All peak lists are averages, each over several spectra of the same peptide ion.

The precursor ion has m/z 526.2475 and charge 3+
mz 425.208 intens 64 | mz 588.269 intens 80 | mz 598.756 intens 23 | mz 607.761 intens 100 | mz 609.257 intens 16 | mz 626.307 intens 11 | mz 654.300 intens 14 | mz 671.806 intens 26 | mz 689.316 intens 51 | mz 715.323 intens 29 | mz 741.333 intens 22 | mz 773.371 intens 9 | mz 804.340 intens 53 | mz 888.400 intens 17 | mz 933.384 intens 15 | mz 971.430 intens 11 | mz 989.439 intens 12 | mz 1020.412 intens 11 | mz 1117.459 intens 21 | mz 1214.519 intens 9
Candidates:
  FSKPPSEDTYYSR	firm
Residues the ladder does not order: Y11-R13
Marked peaks: 607.761 = y10++, 588.269 = y4, 425.208 = y3, 804.340 = y6, 689.316 = y5, 715.323 = y12++, 671.806 = y11++, 598.756 = y10-H2O++, 1117.459 = y9, 888.400 = b8, 933.384 = y7, 989.439 = b9, 971.430 = b9-H2O, 1020.412 = y8, 1214.519 = y10, 773.371 = b7

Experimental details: The analysed material came from Zea mays. For these spectra the fragmentation method was CID.